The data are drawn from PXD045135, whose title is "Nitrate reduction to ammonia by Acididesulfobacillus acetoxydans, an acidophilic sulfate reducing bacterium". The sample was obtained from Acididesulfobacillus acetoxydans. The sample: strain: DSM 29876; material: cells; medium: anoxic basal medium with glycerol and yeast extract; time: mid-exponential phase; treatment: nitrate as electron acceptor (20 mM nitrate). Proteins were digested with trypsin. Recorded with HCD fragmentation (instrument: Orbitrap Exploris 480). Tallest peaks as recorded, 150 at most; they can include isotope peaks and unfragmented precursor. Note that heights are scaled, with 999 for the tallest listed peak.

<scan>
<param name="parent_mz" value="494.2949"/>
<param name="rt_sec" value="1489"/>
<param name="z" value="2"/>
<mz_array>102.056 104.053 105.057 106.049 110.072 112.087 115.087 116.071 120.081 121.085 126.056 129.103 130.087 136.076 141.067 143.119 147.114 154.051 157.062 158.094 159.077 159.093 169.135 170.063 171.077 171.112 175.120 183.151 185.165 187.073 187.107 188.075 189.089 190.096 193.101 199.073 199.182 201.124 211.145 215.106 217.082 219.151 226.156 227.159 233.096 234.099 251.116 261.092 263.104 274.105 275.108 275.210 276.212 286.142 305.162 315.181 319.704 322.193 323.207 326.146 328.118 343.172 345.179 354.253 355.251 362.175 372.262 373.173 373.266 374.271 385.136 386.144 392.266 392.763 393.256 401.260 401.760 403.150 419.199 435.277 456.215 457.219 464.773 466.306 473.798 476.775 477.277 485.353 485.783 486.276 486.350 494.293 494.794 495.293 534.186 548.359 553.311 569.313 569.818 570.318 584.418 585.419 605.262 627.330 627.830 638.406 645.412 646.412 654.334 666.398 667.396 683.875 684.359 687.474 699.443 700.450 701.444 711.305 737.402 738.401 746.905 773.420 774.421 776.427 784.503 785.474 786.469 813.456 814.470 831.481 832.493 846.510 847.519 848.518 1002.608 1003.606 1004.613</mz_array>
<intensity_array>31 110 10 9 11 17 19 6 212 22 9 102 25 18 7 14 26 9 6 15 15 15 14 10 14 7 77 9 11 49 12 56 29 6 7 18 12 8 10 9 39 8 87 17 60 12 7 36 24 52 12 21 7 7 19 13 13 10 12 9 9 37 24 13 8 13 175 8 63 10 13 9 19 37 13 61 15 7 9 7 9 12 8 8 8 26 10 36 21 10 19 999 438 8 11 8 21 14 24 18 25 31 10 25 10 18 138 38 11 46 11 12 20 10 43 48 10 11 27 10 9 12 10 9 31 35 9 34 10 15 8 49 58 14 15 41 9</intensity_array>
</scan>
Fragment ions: 175.120 = y(1) +R | 322.193 = y(2) +F | 435.277 = y(3) +L | 548.359 = y(4) +L | 645.412 = y(5) +P | 323.207 = y(5)++ | 401.260 = y(6)++ +R | 187.073 = b(2) +GE | 343.172 = b(3) +R | 553.311 = b(5) +PL | 666.398 = b(6) +L | 813.456 = b(7) +F | 158.094 = y(1)-NH3 | 305.162 = y(2)-NH3 | 326.146 = b(3)-NH3 | 159.077 = a(2) | 315.181 = a(3) | 638.406 = a(6) | 785.474 = a(7) | 485.783 = precursor-NH3++ | 494.293 = precursor++ | 102.056 = Imm-E | 112.087 = Imm-R-NH3 | 120.081 = Imm-F | 121.085 = Imm-F 13C | 401.760 = y(6)++ 13C | 494.794 = precursor++ 13C | 495.293 = precursor++ 13C2 | 646.412 = y(5) 13C | 667.396 = b(6) 13C
Possible peptides:
1. GERPLLFR | 0.99
Monoisotopic mass: 986.5661 Da
Precursor error: +9.2 ppm
Protein match: Hydrolase, NUDIX (DEACI_0684, A0A8S0Y1W9)
Protein positions: 184-191
Measured neutral mass: 986.575 Da